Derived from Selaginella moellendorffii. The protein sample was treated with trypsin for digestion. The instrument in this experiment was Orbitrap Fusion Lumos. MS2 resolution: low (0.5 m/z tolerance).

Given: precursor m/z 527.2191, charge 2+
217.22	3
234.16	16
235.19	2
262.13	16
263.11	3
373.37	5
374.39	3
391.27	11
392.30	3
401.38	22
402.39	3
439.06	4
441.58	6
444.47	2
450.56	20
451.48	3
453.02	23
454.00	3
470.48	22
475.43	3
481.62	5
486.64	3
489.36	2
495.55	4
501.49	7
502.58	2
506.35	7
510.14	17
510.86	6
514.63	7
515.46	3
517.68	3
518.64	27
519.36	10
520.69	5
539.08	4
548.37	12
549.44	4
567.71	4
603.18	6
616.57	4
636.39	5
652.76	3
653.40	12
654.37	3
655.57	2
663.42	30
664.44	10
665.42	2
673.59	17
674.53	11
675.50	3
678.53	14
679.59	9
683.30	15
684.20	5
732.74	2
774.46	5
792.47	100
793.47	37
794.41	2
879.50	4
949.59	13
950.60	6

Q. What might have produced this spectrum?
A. NFEDM(+15.99)PER - secure, 99%

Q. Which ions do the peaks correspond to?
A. 792.47 (y6) | 793.47 (y6+i) | 663.42 (y5) | 518.64 (p-H2O(2+)) | 401.38 (y3) | 470.48 (y7(2+)) | 234.16 (a2) | 262.13 (b2) | 548.37 (y4) | 653.40 (b5) | 391.27 (b3) | 664.44 (y5+i) | 506.35 (b4) | 373.37 (b3-H2O) | 636.39 (b5-NH3) | 774.46 (y6-H2O) | 879.50 (b7) | 549.44 (y4+i) | 654.37 (b5+i) | 392.30 (b3+i) | 402.39 (y3+i) | 489.36 (b4-NH3)

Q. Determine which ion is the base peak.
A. At m/z 792.47: y6, corresponding to the last 6 residues (EDMPER), charge 1+.